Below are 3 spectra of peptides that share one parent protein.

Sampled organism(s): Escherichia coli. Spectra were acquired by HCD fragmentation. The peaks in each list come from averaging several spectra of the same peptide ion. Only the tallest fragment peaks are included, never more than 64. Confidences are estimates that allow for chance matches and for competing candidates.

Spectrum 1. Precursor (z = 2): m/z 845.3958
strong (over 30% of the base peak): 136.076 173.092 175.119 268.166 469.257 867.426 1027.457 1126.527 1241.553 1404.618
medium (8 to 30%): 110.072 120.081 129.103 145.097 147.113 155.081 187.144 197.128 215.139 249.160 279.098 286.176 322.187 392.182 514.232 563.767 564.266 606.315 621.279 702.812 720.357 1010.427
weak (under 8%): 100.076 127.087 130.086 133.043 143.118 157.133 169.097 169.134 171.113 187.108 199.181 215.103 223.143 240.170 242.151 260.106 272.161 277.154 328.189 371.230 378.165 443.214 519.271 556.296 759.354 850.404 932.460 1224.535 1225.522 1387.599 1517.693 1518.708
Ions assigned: y1+ +R at 175.12 | y2+ +F at 322.19 | y3+ +F at 469.26 | y4+ +H at 606.32 | y5+ +N at 720.36 | y6+ +F at 867.43 | y7+ +C(cam) at 1027.46 | y7++ at 514.23 | y8+ +V at 1126.53 | y8++ at 563.77 | y9+ +D at 1241.55 | y9++ at 621.28 | y10+ +Y at 1404.62 | y10++ at 702.81 | y11+ +I at 1517.69 | y11++ at 759.35 | b2+ +AT at 173.09 | b3+ +I at 286.18 | b5+ +YD at 564.27 | y6-NH3+ at 850.40 | y7-NH3+ at 1010.43 | y9-NH3+ at 1224.54 | y10-NH3+ at 1387.60 | b2-H2O+ at 155.08 | b3-H2O+ at 268.17 | a2+ at 145.10 | int(DV-CO) at 187.11 | int(TI-CO) at 187.14 | int(TI-H2O) at 197.13 | int(DV) at 215.10 | int(TI) at 215.14 | int(IY-CO) at 249.16 | int(VC(cam)) at 260.11 | int(IY) at 277.15 | int(YD) at 279.10 | int(YDV) at 378.17 | int(IYD) at 392.18 | imm(H) at 110.07 | imm(F) at 120.08 | imm(C(cam)) at 133.04 | imm(Y) at 136.08 | y9-NH3+ iso1 at 1225.52 | y11+ iso1 at 1518.71
Possible identities:
1) ATIYDVC(cam)FNHFFR [confident]

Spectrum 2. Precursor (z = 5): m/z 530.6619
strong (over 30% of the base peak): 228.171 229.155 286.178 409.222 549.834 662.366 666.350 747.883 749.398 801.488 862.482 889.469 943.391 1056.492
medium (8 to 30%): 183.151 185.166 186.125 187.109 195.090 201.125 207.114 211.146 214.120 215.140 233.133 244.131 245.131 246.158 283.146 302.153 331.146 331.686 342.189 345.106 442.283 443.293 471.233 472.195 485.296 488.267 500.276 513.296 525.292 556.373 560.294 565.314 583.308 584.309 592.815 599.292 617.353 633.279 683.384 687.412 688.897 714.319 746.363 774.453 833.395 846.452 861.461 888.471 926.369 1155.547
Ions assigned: y2+ +AR at 246.16 | y3+ +Y at 409.22 | y5+ +GV at 565.31 | y6+ +P at 662.37 | y6++ at 331.69 | y7+ +S at 749.40 | y8+ +I at 862.48 | y9++ +H at 500.28 | y11++ +QG at 592.82 | y12++ +F at 666.35 | y13++ +Y at 747.88 | b3+ +ARN at 342.19 | b4+ +E at 471.23 | b5+ +Q at 599.29 | b6+ +D at 714.32 | b9+ +GGD at 943.39 | b9++ at 472.20 | b11+ +LV at 1155.55 | b9-NH3+ at 926.37 | int(GH) at 195.09 | int(IS) at 201.13 | int(DGGD) at 345.11
Possible identities:
1) ARNEQDGGDLVYFQGHISPGVYAR [confident]

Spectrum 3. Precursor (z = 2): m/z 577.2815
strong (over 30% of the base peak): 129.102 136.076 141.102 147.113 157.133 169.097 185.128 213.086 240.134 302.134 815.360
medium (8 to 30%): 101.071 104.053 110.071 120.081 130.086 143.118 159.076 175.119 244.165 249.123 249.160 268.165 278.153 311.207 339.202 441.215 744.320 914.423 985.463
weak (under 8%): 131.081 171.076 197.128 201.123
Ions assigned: y1+ +K at 147.11 | y2+ +M at 278.15 | y3+ +Y at 441.22 | y6+ +STD at 744.32 | y7+ +A at 815.36 | y8+ +V at 914.42 | y9+ +A at 985.46 | b2+ +AP at 169.10 | b3+ +A at 240.13 | b4+ +V at 339.20 | y1-H2O+ at 129.10 | y1-NH3+ at 130.09 | a2+ at 141.10 | a4+ at 311.21 | int(AS-CO) at 131.08 | int(AS) at 159.08 | int(PAV) at 268.17 | imm(M) at 104.05 | imm(Y) at 136.08
Possible identities:
1) APAVASTDYMK [confident]

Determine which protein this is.
Pyruvate dehydrogenase E1 component (aceE, P0AFG8).

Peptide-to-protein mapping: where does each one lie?
ATIYDVCFNHFFR (115-127), ARNEQDGGDLVYFQGHISPGVYAR (128-151), APAVASTDYMK (796-806).

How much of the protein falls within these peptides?
Of 887 residues, they cover 48 (5%).